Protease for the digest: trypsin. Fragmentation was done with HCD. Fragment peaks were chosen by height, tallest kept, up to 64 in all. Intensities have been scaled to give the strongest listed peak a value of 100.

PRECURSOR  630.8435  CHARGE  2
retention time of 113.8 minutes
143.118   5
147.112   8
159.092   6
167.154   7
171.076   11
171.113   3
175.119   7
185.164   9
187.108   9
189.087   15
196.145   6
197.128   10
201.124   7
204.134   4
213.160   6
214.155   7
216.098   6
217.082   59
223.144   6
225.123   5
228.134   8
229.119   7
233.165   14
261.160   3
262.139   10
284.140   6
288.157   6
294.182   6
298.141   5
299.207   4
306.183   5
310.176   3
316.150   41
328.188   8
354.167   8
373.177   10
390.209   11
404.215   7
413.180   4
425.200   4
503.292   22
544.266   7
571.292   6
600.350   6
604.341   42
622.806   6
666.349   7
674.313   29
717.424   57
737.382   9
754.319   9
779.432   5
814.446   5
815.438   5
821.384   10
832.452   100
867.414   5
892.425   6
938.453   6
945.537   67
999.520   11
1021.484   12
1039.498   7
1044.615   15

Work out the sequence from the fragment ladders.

Precursor record: m/z 630.8435 | charge 2+ | neutral mass 1259.672 Da.

The y-ion series, read from the C-terminus, with a start of 19.018 (water plus a proton):
y1 175.119: +156.101 = R
y3 390.209: +215.090 = a gap consistent with N + T, or Q + S
y4 503.292: +113.083 = L/I
y5 604.341: +101.049 = T
y6 717.424: +113.083 = L/I
y7 832.452: +115.028 = D
y8 945.537: +113.085 = L/I
Remainder from the last y ion to MH+: 315.14 = a gap (residues unknown)

The b series goes from the N-terminus, and its starting value is a proton (1.007):
b2 217.082: +216.075 = a gap consistent with D + T, or E + S
b3 316.150: +99.068 = V
b5 544.266: +228.116 = a gap consistent with D + L/I, or E + V

Result: {216.075}VLDLTL{215.090}R, incomplete where a mass is shown. L stands for leucine or isoleucine, which have the same mass.

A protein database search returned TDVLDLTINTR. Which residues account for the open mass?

TD accounts for the 216.075 gap (calc. 216.075).
NT accounts for the 215.090 gap (calc. 215.091).
Whole peptide: calculated 1259.672 Da, measured 1259.672.

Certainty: 0.99
Explained peaks: 175.12 y1; 185.16 internal VL-CO; 189.09 a2; 201.12 internal LD-CO; 213.16 internal VL; 216.10 internal NT; 217.08 b2; 228.13 internal IN; 229.12 internal LD; 288.16 a3; 298.14 b3-H2O; 316.15 b3; 328.19 internal DVL; 390.21 y3; 503.29 y4; 544.27 b5; 604.34 y5; 717.42 y6; 814.45 y7-H2O; 832.45 y7; 945.54 y8